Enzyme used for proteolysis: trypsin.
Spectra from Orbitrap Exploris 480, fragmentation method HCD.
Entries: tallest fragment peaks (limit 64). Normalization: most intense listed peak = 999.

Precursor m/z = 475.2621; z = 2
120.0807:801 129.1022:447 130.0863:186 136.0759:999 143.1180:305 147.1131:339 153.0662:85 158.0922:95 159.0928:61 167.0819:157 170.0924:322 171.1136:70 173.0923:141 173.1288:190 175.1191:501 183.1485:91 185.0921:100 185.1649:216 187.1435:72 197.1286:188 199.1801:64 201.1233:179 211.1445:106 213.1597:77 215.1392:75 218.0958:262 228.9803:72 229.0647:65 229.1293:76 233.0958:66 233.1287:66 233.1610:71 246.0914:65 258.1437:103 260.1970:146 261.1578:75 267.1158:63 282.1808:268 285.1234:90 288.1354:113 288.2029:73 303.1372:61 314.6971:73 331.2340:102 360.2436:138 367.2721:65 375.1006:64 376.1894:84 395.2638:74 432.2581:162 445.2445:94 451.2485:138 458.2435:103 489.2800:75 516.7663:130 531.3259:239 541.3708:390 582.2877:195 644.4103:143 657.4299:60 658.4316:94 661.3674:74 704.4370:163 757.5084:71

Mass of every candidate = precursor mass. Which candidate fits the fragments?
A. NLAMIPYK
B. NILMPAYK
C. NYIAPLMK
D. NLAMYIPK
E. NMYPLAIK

E
Count of matched b and y ions: 1 for A, 1 for B, 1 for C, 1 for D and 6 for E.

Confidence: very strong
Matched peaks:
- 129.1022: y(1)-H2O
- 130.0863: y(1)-NH3
- 136.0759: imm(Y)
- 147.1131: y(1)
- 218.0958: a(2)
- 229.0647: b(2)-NH3
- 246.0914: b(2)
- 260.1970: y(2)
- 282.1808: internal PLA
- 331.2340: y(3)
- 395.2638: internal PLAI
- 445.2445: internal YPLA
- 541.3708: y(5)
- 704.4370: y(6)